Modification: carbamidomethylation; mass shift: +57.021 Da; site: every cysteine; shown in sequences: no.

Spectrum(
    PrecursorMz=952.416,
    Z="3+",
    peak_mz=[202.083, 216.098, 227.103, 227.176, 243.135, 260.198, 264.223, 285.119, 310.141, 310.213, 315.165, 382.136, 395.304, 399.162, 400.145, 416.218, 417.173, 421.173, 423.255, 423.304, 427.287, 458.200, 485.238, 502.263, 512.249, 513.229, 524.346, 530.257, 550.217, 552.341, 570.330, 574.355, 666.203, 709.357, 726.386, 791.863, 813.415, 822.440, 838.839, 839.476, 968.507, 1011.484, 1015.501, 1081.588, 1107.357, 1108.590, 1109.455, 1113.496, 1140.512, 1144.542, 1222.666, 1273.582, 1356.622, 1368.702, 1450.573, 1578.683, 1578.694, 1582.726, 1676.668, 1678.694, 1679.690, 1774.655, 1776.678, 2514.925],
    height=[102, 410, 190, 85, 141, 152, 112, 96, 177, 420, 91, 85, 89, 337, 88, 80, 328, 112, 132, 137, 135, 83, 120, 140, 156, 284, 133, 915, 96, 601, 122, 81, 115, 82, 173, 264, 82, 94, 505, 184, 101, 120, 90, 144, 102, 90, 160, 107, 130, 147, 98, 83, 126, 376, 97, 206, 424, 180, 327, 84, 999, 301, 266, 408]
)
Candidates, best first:
#1 NTSNIPVILEPET[+79.9663]EES[+79.9663]ENEFYIK, probability 99%
Modified residues: phosphorylation on T13 and phosphorylation on S16
Molecular formula: C119H185N27O50P2
Calculated mass: 2854.2239 Da
Explained intensity: 55%
Backbone bonds with an ion: 10 of 22
Peaks accounted for: 260.198 -> y2 +IK, 423.255 -> y3 +Y, 570.330 -> y4 +F, 813.415 -> y6 +NE, 1109.455 -> y8 +S[+79.9663]E, 1774.655 -> y13, 216.098 -> b2 +NT, 417.173 -> b4 +SN, 530.257 -> b5 +I, 726.386 -> b7 +PV, 1081.588 -> b10 +ILE, 1011.484 -> y8-H3PO4, 1140.512 -> y9-H3PO4, 1450.573 -> y11-H3PO4, 1676.668 -> y13-H3PO4, 838.839 -> y13-H3PO4(2+), 285.119 -> b3-H2O, 399.162 -> b4-H2O, 400.145 -> b4-NH3, 512.249 -> b5-H2O, 513.229 -> b5-NH3, 709.357 -> b7-NH3, 822.440 -> b8-NH3, 502.263 -> a5, 202.083 -> internal-SN, 227.103 -> internal-EP, 227.176 -> internal-IL, 243.135 -> internal-LE, 310.213 -> internal-IPV, 315.165 -> internal-SNI, 552.341 -> internal-PVILE, 666.203 -> internal-PET[+79.9663]EE

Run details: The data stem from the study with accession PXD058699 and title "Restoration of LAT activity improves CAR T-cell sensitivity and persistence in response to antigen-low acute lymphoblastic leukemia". Sample from Homo sapiens. Proteolytic enzyme: trypsin. MS instrument: Q Exactive HF-X. Note that fragments of known charge are reported as if singly charged.